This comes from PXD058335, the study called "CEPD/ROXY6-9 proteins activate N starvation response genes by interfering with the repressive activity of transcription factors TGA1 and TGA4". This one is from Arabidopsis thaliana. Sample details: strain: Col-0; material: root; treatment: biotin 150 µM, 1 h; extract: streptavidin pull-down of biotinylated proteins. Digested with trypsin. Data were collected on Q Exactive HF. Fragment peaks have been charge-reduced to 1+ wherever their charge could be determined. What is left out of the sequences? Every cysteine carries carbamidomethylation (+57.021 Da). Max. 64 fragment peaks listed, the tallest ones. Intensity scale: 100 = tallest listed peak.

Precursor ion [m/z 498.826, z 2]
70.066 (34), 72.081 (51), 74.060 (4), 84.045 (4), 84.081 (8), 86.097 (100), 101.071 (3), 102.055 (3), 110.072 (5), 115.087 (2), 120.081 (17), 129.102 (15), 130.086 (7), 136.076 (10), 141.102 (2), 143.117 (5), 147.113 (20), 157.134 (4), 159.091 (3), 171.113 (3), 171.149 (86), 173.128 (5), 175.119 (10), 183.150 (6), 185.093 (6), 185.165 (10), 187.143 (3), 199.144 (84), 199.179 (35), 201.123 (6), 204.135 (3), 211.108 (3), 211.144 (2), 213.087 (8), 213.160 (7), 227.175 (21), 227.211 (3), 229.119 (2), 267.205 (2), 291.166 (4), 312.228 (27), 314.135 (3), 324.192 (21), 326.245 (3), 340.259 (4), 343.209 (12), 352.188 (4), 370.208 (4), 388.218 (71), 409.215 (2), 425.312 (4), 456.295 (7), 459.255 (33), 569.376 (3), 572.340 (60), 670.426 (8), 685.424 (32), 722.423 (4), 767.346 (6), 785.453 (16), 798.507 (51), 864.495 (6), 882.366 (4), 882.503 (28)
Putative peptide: VVLIIAPSGK
Posterior probability: 0.99
Could also be: none close
Formula: C47H85N11O12
Monoisotopic mass: 995.6379 Da
Bonds covered: 8 of 9
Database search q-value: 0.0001
Neutral mass: 995.637 Da
Assigned peaks:
ion	m/z
imm P	70.066
imm V	72.081
imm K-NH3	84.081
imm L/I	86.097
y1-H2O	129.102
y1-NH3	130.086
y1	147.113
a2	171.149
internal-PS	185.093
internal-VL-CO	185.165
b2	199.144
internal-LI-CO	199.179
y2	204.135
internal-VL	213.160
internal-LI	227.175
y3	291.166
b3	312.228
internal-VLI	326.245
internal-LII	340.259
y4-H2O	370.208
y4	388.218
b4	425.312
y5	459.255
y6	572.340
y7	685.424
y8	798.507